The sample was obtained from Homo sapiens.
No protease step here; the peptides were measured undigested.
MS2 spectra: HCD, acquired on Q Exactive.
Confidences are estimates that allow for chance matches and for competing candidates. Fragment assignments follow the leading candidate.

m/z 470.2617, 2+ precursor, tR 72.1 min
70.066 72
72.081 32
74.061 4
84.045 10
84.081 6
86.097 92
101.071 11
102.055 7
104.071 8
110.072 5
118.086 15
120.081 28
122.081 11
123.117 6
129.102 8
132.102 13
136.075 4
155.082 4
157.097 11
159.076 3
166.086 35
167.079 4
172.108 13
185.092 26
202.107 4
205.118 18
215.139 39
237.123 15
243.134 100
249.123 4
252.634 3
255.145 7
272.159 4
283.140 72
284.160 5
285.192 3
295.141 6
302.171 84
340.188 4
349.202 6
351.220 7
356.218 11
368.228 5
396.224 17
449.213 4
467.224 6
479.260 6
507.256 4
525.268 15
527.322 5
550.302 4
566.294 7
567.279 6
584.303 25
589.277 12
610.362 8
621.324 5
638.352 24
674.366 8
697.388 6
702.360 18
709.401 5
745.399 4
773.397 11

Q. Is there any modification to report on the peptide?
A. Modifications to report: none.

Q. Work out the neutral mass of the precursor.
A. The calculation (m/z − 1.00728) × 2 returns 938.509 Da.

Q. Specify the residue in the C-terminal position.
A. V, valine.

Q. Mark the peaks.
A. 70.066 (immonium P); 72.081 (immonium V); 84.045 (immonium E-H2O); 86.097 (immonium L/I); 101.071 (immonium Q); 102.055 (immonium E); 118.086 (y1); 155.082 (int PG); 157.097 (int PS-CO); 185.092 (int PS); 205.118 (y2); 215.139 (a2); 243.134 (b2); 283.140 (int PGQ); 284.160 (y3-H2O); 302.171 (y3); 340.188 (int ELP); 356.218 (b3); 396.224 (int LPGQ); 467.224 (int PGQPS); 566.294 (y6-H2O); 567.279 (y6-NH3); 584.303 (y6); 621.324 (b6-NH3); 638.352 (b6); 697.388 (y7)

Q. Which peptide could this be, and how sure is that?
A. LELPGQPSV, probability 0.99

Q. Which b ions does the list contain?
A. b2, b3 and b6.

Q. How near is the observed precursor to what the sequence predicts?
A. m/z (calc) = 470.2609; error = +1.6 ppm.

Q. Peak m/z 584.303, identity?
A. m/z 584.303 is labelled y6, which refers to the last 6 residues (PGQPSV), charge 1+.

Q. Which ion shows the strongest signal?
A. m/z 243.134 is identified as b2, representing the first 2 residues (LE), charge 1+.